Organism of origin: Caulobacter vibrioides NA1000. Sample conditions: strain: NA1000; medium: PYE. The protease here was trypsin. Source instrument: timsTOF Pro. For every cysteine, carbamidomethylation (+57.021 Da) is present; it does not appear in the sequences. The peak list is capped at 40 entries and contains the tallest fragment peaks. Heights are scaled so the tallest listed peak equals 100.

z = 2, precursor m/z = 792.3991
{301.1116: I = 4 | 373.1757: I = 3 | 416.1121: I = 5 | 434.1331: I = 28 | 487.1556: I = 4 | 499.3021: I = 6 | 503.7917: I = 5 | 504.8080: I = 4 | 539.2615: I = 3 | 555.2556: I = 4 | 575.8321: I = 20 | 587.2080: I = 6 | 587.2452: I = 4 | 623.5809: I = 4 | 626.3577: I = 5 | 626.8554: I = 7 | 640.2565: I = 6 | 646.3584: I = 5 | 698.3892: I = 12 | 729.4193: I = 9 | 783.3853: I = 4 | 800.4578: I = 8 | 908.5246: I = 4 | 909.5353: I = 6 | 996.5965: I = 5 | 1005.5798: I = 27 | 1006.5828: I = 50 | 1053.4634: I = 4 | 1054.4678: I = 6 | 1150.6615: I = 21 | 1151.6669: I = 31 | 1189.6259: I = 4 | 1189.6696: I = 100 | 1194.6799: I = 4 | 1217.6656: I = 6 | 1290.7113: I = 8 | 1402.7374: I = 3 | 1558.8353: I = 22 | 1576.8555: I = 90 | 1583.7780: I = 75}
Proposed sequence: CGDTPGPVAGGEVLVR
Certainty: highly likely, 90%
Next best: none
PTMs: only the fixed ones; Chemical formula: C66H110N20O23S; Share of listed intensity explained: 29%; Backbone bonds with an ion: 5 of 15; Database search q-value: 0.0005; Organism: Caulobacter vibrioides; Observed mass: 1582.784 Da; Residues the ladder does not order: C1-D3, P5-G6, P7-V8, G10-R16
Interpreted peaks:
ion	m/z
b4	434.1331
y12²⁺	575.8321
y13²⁺	626.3577
y13²⁺ iso1	626.8554
y7	729.4193
precursor-H2O²⁺	783.3853
y8	800.4578
y10	996.5965
y12	1150.6615
precursor	1583.7780